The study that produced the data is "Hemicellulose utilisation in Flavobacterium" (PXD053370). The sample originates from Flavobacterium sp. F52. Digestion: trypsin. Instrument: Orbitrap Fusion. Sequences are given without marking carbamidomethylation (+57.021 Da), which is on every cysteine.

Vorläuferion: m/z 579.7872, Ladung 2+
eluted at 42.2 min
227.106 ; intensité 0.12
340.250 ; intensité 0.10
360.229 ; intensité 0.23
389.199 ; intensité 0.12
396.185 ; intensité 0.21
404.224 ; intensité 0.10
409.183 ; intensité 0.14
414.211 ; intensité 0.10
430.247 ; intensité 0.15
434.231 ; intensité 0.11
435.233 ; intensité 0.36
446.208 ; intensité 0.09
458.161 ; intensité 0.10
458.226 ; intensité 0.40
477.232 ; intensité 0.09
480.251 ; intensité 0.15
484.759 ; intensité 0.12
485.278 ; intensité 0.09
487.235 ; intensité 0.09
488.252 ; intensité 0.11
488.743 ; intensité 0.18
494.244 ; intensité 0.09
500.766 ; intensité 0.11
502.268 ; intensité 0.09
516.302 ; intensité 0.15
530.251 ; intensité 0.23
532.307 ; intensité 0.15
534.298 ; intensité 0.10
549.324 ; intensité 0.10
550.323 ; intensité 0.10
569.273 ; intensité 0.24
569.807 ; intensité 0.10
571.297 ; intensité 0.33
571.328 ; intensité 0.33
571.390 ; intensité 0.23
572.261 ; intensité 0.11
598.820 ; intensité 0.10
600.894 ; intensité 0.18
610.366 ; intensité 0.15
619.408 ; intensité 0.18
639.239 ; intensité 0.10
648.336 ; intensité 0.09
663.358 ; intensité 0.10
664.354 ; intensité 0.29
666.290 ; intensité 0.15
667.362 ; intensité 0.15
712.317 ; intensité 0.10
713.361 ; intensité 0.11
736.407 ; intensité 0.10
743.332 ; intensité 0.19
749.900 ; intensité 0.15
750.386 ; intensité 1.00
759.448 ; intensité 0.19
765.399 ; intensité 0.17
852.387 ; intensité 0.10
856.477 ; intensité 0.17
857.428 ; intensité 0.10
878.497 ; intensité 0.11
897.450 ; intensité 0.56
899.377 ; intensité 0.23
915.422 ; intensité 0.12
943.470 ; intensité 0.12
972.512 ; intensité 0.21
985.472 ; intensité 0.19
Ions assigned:
409.183	b3
549.324	y4
663.358	y5
750.386	y6
852.387	b7-H2O
897.450	y7
Candidate sequences: {"NFFSNLFNR": 0.99}
Modifications: none
Precursor error: -1.7 ppm
Share of listed intensity explained: 18%
Bonds covered: 4 of 8
Neutral mass: 1157.560 Da